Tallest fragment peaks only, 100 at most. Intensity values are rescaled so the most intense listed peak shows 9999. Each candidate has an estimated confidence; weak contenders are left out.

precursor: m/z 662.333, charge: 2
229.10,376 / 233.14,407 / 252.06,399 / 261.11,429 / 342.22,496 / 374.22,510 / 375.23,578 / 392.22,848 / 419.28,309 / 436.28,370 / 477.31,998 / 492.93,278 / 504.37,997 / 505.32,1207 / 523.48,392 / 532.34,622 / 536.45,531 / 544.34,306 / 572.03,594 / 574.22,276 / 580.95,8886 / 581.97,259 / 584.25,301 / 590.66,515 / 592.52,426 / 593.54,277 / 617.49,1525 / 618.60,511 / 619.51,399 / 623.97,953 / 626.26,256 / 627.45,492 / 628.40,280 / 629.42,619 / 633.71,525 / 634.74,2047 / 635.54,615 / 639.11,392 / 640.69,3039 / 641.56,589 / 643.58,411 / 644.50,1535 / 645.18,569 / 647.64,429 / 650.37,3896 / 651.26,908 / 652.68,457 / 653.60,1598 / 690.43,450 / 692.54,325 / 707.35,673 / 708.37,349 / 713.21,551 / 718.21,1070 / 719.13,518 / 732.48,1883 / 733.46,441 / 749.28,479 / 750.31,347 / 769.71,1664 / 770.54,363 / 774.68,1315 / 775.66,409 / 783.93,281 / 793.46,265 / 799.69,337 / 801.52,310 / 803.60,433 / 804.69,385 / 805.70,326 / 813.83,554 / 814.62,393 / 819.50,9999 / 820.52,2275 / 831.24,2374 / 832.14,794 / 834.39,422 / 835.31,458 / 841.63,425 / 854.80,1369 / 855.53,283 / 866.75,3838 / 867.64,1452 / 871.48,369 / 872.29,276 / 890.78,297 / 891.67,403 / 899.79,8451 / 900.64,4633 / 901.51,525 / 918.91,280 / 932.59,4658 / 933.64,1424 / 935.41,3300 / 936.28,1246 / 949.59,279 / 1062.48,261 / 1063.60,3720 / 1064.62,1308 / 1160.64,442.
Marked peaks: 233.14: a2; 261.11: b2; 374.22: b3-H2O; 392.22: b3; 477.31: a4; 504.37: y4; 505.32: b4; 580.95: y10(2+); 617.49: y5; 618.60: y5+i; 653.60: precursor-H2O(2+); 707.35: b6; 708.37: b6+i; 732.48: y6; 733.46: y6+i; 801.52: y7-H2O; 819.50: y7; 932.59: y8; 933.64: y8+i; 949.59: b8; 1063.60: y9; 1064.62: y9+i; 1160.64: y10
Candidate peptides: {"YPMLSDLELSR": "99%"}
Modifications: none; Matched intensity: 38%; Bond coverage: 8 of 10; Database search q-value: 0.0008; Neutral mass: 1322.651 Da; Stretches of unproven order: L9-R11

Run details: The sample: run type: fraction series; organism: Methanosaeta and Candidatus Velamenicoccus archaeovorus (enrichment culture); material: cells; medium: methanogenic medium with limonene as carbon source; fraction: gel slice 10. Digestion enzyme: trypsin. Run on LTQ Orbitrap Velos, fragmented with CID. Low-resolution MS/MS; allow 0.5 m/z on fragment masses.